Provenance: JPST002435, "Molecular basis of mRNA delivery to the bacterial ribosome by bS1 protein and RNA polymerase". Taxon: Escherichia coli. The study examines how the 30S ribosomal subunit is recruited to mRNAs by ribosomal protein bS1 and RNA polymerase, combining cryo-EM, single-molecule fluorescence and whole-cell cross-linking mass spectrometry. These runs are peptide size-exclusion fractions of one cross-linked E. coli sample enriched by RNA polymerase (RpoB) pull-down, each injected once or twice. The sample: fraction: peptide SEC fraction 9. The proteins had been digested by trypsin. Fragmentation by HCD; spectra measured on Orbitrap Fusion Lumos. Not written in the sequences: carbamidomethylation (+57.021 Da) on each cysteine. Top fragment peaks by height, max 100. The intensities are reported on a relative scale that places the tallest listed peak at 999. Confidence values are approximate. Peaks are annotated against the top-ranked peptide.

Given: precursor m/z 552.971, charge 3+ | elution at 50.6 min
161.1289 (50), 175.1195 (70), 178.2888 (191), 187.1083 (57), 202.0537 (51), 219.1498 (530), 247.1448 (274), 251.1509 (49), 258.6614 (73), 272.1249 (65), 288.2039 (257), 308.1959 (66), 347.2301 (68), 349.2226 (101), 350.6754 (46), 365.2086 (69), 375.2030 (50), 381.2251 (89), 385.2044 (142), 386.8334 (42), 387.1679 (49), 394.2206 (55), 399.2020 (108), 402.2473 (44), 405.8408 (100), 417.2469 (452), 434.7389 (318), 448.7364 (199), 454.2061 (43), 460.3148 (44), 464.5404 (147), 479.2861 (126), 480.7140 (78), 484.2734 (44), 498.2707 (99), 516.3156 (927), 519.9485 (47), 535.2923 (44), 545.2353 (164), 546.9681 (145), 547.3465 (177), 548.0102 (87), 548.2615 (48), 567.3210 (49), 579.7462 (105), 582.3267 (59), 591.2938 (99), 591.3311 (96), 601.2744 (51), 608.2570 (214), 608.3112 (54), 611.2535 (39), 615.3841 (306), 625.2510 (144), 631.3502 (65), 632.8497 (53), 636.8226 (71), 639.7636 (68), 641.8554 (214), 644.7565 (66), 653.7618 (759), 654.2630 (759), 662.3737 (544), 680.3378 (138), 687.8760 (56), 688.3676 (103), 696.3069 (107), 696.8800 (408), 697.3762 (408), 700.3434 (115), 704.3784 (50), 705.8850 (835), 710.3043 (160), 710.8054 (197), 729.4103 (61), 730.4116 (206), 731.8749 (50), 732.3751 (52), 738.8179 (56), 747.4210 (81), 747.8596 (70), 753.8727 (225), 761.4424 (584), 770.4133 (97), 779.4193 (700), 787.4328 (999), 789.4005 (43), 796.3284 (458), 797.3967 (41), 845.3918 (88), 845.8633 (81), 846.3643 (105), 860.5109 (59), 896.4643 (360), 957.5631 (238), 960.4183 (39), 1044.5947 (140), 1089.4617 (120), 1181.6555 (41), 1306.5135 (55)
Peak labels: nothing assigned
Proposed peptides: not identified